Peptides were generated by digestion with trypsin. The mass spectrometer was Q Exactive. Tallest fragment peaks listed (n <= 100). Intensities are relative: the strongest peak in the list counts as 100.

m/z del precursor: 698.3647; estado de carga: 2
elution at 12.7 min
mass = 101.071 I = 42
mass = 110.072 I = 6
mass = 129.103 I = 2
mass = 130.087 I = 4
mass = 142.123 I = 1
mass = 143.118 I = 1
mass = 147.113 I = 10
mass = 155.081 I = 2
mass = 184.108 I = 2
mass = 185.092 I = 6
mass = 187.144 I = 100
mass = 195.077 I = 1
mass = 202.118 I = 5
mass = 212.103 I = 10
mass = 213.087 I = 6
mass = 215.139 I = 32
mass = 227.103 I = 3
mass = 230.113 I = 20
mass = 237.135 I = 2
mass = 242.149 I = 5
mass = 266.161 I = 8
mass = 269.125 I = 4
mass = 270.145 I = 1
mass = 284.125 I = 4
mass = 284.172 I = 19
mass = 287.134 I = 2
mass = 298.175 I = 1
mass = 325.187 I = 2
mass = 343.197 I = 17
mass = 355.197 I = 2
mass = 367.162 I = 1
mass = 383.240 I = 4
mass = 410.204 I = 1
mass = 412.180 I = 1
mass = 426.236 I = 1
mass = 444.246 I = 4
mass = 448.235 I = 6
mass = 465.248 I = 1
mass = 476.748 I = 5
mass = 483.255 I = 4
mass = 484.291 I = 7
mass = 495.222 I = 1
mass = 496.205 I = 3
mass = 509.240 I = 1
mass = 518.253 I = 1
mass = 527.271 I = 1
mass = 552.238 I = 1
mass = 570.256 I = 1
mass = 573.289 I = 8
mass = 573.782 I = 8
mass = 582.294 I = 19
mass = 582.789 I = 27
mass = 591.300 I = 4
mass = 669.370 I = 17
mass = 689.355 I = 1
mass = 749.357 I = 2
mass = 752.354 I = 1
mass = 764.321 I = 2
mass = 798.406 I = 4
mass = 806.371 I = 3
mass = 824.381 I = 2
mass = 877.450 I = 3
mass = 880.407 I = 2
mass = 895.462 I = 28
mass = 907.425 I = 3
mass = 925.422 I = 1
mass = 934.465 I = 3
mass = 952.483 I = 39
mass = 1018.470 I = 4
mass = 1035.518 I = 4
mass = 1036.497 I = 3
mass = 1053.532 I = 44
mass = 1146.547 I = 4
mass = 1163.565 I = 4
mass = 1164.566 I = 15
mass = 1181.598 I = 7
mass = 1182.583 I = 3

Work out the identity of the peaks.
147.11,y(1) +K
284.17,y(2) +H
383.24,y(3) +V
484.29,y(4) +T
669.37,y(6) +GQ
798.41,y(7) +E
895.46,y(8) +P
448.24,y(8)^2
952.48,y(9) +G
476.75,y(9)^2
1053.53,y(10) +T
527.27,y(10)^2
1181.60,y(11) +Q
591.30,y(11)^2
215.14,b(2) +TI
343.20,b(3) +Q
444.25,b(4) +T
129.10,y(1)-H2O
130.09,y(1)-NH3
266.16,y(2)-H2O
877.45,y(8)-H2O
1035.52,y(10)-H2O
1164.57,y(11)-NH3
582.29,y(11)-H2O^2
582.79,y(11)-NH3^2
325.19,b(3)-H2O
426.24,b(4)-H2O
483.26,b(5)-H2O
187.14,a(2)
689.36,parent-H2O^2
155.08,int. GP
202.12,int. QT-CO
212.10,int. QT-H2O
227.10,int. PE
230.11,int. QT
237.14,int. VH
242.15,int. IQ
269.13,int. QTG-H2O
284.13,int. GPE
287.13,int. QTG
412.18,int. PEGQ
101.07,immonium Q
110.07,immonium H

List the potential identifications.
1. TIQTGPEGQTVHK | 99%

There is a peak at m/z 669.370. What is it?
The signal at m/z 669.370 is annotated y(6): the last 6 residues (GQTVHK), charge 1+.